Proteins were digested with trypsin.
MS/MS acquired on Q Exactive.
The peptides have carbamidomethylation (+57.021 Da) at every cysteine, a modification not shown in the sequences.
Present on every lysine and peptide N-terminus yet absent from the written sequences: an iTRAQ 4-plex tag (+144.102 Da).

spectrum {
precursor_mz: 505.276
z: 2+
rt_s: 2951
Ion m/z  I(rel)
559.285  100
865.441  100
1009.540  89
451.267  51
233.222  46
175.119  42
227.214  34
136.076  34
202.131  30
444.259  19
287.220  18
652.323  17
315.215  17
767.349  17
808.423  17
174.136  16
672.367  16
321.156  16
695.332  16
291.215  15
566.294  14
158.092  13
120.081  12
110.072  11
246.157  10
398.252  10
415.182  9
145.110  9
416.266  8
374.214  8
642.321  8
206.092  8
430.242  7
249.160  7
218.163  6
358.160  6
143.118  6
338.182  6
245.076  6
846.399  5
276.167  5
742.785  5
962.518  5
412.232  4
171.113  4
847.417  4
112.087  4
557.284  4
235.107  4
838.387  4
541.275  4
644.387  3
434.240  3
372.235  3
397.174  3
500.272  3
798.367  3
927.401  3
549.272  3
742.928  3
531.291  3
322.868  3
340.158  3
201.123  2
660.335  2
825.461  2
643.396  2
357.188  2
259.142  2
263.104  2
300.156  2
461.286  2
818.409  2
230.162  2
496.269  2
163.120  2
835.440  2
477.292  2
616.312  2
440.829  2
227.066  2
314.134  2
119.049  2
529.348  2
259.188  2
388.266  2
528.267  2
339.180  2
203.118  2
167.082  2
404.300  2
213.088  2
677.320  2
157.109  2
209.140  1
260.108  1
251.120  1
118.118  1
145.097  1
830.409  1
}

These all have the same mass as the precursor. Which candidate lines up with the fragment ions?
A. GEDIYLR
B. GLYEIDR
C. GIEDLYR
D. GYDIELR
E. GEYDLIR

C
Matches (b and y ions) = 6 for A, 6 for B, 12 for C, 4 for D and 4 for E.

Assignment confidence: 0.99
Fragment ions:
175.119  y1+
338.182  y2+
451.267  y3+
566.294  y4+
695.332  y5+
808.423  y6+
202.131  b1+
315.215  b2+
444.259  b3+
559.285  b4+
672.367  b5+
835.440  b6+
157.109  y1-H2O+
158.092  y1-NH3+
321.156  y2-NH3+
434.240  y3-NH3+
549.272  y4-NH3+
677.320  y5-H2O+
541.275  b4-H2O+
174.136  a1+
287.220  a2+
416.266  a3+
531.291  a4+
496.269  p-H2O++
1009.540  p+
227.066  int. ED-H2O
245.076  int. ED
358.160  int. IED
112.087  immonium R-NH3
136.076  immonium Y
145.110  intact tag